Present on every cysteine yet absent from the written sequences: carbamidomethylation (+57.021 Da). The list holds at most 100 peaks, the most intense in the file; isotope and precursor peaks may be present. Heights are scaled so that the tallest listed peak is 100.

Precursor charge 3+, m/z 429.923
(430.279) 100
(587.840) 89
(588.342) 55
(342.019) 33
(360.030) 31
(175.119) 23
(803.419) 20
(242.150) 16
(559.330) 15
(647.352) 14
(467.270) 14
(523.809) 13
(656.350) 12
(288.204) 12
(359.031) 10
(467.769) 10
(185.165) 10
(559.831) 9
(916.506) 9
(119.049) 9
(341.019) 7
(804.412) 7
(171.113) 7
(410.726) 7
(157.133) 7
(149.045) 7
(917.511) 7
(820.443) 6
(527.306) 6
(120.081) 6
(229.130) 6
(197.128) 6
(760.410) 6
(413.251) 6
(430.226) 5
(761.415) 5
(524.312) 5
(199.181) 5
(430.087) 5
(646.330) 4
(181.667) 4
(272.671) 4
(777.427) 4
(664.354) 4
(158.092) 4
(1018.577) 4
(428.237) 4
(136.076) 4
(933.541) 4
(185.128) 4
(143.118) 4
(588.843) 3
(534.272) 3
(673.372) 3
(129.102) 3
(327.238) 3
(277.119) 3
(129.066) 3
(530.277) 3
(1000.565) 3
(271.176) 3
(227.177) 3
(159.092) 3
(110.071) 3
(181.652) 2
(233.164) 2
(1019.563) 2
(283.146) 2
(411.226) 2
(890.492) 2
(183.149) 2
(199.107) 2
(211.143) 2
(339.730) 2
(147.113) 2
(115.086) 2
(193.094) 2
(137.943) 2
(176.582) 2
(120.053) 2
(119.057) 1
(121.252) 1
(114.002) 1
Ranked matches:
1) IGALLFEVNRR (99%)
Intensity explained: 51%; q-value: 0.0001; Protein's organism: Mycobacterium tuberculosis; Precursor neutral mass: 1286.747 Da
Peak annotations:
120.081	F immonium
129.066	internal-GA
143.118	a2
157.133	internal-AL-CO
158.092	y1-NH3
171.113	b2
175.119	y1
185.128	internal-AL
199.181	internal-LL-CO
227.177	internal-LL
242.150	b3
272.671	y4(2+)
277.119	internal-FE
410.726	y6(2+)
411.226	y6(2+) iso1
428.237	y3-NH3
467.270	y7(2+)
467.769	y7(2+) iso1
523.809	y8(2+)
524.312	y8(2+) iso1
527.306	y4-NH3
559.330	y9(2+)
559.831	y9(2+) iso1
587.840	y10(2+)
588.342	y10(2+) iso1
588.843	y10(2+) iso2
656.350	y5-NH3
673.372	y5
803.419	y6-NH3
820.443	y6
916.506	y7-NH3
917.511	y7-NH3 iso1
933.541	y7

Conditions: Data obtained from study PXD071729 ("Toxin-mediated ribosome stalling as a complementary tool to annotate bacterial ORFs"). The sample material stems from Mycobacterium tuberculosis H37Rv. Digest: trypsin. Spectrometer: Orbitrap Eclipse.